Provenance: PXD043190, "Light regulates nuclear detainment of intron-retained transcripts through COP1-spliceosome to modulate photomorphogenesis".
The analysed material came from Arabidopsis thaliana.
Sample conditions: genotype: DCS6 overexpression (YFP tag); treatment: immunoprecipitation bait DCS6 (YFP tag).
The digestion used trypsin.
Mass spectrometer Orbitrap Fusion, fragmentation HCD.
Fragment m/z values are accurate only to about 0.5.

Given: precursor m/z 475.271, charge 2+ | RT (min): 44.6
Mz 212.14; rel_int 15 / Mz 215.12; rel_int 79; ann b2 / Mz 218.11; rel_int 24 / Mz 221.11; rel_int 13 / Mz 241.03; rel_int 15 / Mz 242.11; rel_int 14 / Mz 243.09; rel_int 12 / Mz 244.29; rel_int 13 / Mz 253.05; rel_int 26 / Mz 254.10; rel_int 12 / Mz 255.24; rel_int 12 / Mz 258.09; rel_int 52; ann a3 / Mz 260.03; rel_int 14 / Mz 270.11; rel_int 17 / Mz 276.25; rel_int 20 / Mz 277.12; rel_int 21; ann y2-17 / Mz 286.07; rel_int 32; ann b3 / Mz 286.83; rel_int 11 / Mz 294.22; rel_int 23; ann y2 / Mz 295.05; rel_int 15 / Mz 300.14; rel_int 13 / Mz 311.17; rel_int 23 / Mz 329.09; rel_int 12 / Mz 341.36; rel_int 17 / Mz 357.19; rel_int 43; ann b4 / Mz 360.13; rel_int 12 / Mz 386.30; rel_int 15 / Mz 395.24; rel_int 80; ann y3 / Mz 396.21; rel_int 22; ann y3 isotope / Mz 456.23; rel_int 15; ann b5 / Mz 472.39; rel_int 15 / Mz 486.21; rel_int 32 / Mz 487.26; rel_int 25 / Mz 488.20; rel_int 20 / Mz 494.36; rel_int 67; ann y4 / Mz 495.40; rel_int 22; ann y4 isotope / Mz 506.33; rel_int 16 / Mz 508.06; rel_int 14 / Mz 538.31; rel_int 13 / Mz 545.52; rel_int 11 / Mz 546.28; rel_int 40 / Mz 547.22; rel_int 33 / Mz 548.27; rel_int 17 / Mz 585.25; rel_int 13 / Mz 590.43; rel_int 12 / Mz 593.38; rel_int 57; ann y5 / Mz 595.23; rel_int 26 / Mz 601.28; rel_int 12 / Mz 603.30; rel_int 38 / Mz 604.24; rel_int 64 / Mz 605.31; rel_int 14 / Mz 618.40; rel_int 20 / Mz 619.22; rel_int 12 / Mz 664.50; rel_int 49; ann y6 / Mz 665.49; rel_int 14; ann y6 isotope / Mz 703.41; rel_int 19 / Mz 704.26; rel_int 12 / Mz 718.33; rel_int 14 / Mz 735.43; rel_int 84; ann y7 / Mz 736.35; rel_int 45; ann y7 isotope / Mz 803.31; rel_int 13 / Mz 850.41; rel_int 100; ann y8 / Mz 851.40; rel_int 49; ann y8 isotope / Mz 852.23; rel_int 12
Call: VDAAVVTFK (very high, 99%)
Calculated monoisotopic mass: 948.5280 Da; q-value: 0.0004; Stretches of unproven order: F8-K9